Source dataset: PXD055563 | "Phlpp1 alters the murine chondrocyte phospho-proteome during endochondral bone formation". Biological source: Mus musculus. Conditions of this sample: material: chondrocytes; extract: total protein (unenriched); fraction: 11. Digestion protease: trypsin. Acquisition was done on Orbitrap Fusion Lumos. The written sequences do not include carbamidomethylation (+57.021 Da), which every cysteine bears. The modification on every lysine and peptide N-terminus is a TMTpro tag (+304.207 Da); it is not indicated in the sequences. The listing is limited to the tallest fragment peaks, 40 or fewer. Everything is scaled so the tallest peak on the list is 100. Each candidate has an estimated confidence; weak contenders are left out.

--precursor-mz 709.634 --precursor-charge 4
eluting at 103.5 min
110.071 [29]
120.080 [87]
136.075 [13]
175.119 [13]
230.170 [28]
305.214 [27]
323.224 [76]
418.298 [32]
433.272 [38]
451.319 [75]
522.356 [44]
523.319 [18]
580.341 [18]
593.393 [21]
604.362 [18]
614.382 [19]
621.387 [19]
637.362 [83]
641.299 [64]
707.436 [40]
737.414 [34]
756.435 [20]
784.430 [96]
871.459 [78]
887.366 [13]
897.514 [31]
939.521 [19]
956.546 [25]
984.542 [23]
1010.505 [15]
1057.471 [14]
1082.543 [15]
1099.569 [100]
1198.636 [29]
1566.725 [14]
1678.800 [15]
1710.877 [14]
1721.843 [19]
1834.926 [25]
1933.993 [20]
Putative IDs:
  LGEH[Oxidation]NIDVLEGNEQFINAAK	more likely than not, 75%
  none of these	less likely, 25%
Fragment assignments:
110.071 [29] "Imm-H"
120.080 [87] "Imm-F"
136.075 [13] "unknown"
175.119 [13] "unknown"
230.170 [28] "unknown"
305.214 [27] "whole tag"
323.224 [76] "unknown"
418.298 [32] "b1"
433.272 [38] "unknown"
451.319 [75] "y1"
522.356 [44] "y2"
523.319 [18] "unknown"
580.341 [18] "unknown"
593.393 [21] "y3"
604.362 [18] "b3"
614.382 [19] "unknown"
621.387 [19] "unknown"
637.362 [83] "unknown"
641.299 [64] "unknown"
707.436 [40] "y4"
737.414 [34] "unknown"
756.435 [20] "unknown"
784.430 [96] "unknown"
871.459 [78] "b5"
887.366 [13] "unknown"
897.514 [31] "unknown"
939.521 [19] "unknown"
956.546 [25] "a6"
984.542 [23] "b6"
1010.505 [15] "unknown"
1057.471 [14] "unknown"
1082.543 [15] "b7-17"
1099.569 [100] "b7"
1198.636 [29] "b8"
1566.725 [14] "unknown"
1678.800 [15] "unknown"
1710.877 [14] "unknown"
1721.843 [19] "unknown"
1834.926 [25] "unknown"
1933.993 [20] "unknown"